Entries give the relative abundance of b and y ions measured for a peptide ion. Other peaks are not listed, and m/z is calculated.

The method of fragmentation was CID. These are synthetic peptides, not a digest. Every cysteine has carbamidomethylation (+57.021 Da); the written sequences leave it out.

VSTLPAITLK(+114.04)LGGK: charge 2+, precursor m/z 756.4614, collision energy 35
261.156	3	y3
288.155	3	b3
374.240	8	y4
401.239	7	b4
556.345	22	y10(2+)
569.329	2	b6
612.887	7	y11(2+)
616.378	8	y5
626.387	3	b11(2+)
654.898	12	b12(2+)
663.411	9	y12(2+)
682.413	4	b7
683.409	2	b13(2+)
706.927	3	y13(2+)
729.462	10	y6
830.509	19	y7
896.545	1	b9
943.594	5	y8
1014.631	4	y9
1111.683	100	y10
1138.683	4	b10
1224.767	2	y11
1251.767	4	b11
1308.789	2	b12
1325.815	1	y12
1365.810	1	b13

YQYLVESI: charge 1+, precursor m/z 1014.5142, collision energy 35
292.129	6	b2
348.177	1	y3
447.245	3	y4
455.193	24	b3
560.329	10	y5
568.277	28	b4
667.345	82	b5
723.392	27	y6
796.388	100	b6
883.420	82	b7

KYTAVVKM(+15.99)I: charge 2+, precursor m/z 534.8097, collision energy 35
232.629	9	b4(2+)
279.137	49	y2
292.166	23	b2
389.231	9	y7(2+)
393.213	9	b3
407.232	40	y3
464.250	9	b4
469.262	46	b8(2+)
470.762	3	y8(2+)
506.301	57	y4
563.319	40	b5
605.369	23	y5
662.387	63	b6
676.406	20	y6
777.454	71	y7
790.482	100	b7
940.517	71	y8

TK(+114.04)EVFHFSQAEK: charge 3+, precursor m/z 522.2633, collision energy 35
276.155	4	y2
281.645	3	y5(2+)
286.656	5	b4(2+)
344.193	16	b2
347.193	3	y3
355.179	6	y6(2+)
360.190	3	b5(2+)
423.709	42	y7(2+)
428.719	53	b6(2+)
473.235	20	b3
475.251	8	y4
497.243	57	y8(2+)
502.253	25	b7(2+)
545.769	5	b8(2+)
546.777	21	y9(2+)
562.283	38	y5
572.304	8	b4
609.799	11	b9(2+)
611.299	96	y10(2+)
645.317	28	b10(2+)
709.352	100	y6
709.839	48	b11(2+)
719.372	41	b5
732.367	24	y11(2+)
846.410	6	y7
856.431	7	b6
993.479	4	y8
1003.500	2	b7

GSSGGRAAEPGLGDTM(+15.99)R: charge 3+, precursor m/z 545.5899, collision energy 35
322.154	1	y2
354.671	6	y6(2+)
383.182	1	y7(2+)
387.180	8	b9(2+)
423.202	8	y3
431.708	88	y8(2+)
435.707	4	b10(2+)
464.218	8	b11(2+)
496.229	7	y9(2+)
520.760	100	b12(2+)
531.748	3	y10(2+)
538.229	8	y4
595.250	67	y5
606.784	3	b14(2+)
644.311	8	b8
645.317	2	y12(2+)
657.308	2	b15(2+)
673.828	4	y13(2+)
702.338	11	y14(2+)
708.334	4	y6
730.825	1	b16(2+)
745.854	19	y15(2+)
765.356	6	y7
773.354	49	b9
862.409	12	y8
927.428	3	b11

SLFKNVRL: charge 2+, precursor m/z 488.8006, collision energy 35
201.123	13	b2
288.203	4	y2
315.208	5	y5(2+)
348.192	5	b3
387.271	9	y3
388.742	100	y6(2+)
423.253	19	b7(2+)
445.285	11	y7(2+)
476.287	1	b4
501.314	60	y4
590.330	2	b5
629.409	42	y5
689.398	1	b6
776.478	40	y6

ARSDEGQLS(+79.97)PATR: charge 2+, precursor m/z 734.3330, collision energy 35
228.146	3	b2
276.167	3	y2
315.178	2	b3
347.204	2	y3
426.702	11	y7(2+)
429.209	2	b8(2+)
430.204	36	b4
444.257	100	y4
559.247	15	b5
561.235	1	b10(2+)
596.753	5	b11(2+)
611.255	7	y5
616.269	4	b6
647.277	3	b12(2+)
698.814	8	y12(2+)
724.339	4	y6
744.327	5	b7
857.411	15	b8
909.419	11	y8
1024.410	6	b9
1038.462	6	y9
1192.499	5	b11
1240.521	3	y11
1293.547	2	b12

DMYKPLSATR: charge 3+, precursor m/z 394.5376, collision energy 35
217.622	2	y4(2+)
247.075	13	b2
276.167	2	y2
347.204	4	y3
374.689	4	b6(2+)
386.737	4	y7(2+)
418.205	2	b7(2+)
434.236	7	y4
468.269	100	y8(2+)
644.373	4	y6

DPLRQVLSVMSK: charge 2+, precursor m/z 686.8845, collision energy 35
365.185	1	y3
551.286	2	y5
580.845	1	y10(2+)
629.371	100	y11(2+)
664.370	1	y6
822.483	1	b7
1008.584	2	b9
1139.624	3	b10

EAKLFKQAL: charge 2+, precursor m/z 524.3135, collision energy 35
424.274	78	y7(2+)
442.266	22	b4
458.766	44	b8(2+)
459.293	100	y4
589.334	22	b5
606.361	44	y5
717.429	22	b6
719.445	33	y6

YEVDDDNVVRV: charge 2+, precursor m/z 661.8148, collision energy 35
274.187	27	y2
293.113	55	b2
293.687	6	y5(2+)
373.256	23	y3
392.182	13	b3
466.228	1	y8(2+)
472.324	10	y4
507.209	9	b4
515.762	12	y9(2+)
580.283	5	y10(2+)
586.367	18	y5
603.275	78	b10(2+)
622.235	12	b5
701.394	14	y6
737.262	5	b6
816.421	20	y7
851.305	6	b7
931.448	63	y8
950.374	14	b8
1030.516	100	y9
1049.442	16	b9
1159.559	3	y10